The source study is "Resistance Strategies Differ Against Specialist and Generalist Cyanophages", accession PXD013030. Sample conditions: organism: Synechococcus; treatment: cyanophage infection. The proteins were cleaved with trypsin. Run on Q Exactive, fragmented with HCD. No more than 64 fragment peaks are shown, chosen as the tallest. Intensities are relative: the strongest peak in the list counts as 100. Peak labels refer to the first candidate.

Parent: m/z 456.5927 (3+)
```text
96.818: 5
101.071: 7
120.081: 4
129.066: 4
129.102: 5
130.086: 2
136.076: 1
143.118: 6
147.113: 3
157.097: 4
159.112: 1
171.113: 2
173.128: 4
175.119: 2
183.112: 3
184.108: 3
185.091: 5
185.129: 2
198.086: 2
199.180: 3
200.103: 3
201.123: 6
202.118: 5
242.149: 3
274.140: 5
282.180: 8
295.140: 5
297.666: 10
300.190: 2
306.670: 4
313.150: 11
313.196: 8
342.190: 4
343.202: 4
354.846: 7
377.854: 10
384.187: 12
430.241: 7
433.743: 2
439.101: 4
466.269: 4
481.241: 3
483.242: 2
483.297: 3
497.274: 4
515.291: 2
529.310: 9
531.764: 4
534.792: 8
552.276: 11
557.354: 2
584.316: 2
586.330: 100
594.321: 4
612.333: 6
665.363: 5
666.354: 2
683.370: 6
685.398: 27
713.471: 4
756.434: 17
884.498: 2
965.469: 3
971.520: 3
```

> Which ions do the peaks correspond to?
mz,ion
101.071,Imm-Q
129.102,VG-CO internal
143.118,AV-CO internal
157.097,VG internal
171.113,AV internal
173.128,a2
183.112,b2-H2O
185.091,PS internal
200.103,QA internal
201.123,b2
274.140,y3
282.180,b3-H2O
295.140,PSQ-H2O internal
300.190,b3
313.150,PSQ internal
313.196,GVR internal
343.202,y7^2
384.187,PSQA internal
430.241,y4
433.743,y9-H2O^2
466.269,b5-H2O
529.310,y5
534.792,y11^2
586.330,y6
594.321,b6-H2O
612.333,b6
665.363,b7-H2O
683.370,b7
685.398,y7
756.434,y8
884.498,y9
971.520,y10

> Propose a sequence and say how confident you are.
ISVPSQAVGVRPSA (near certain, 99%)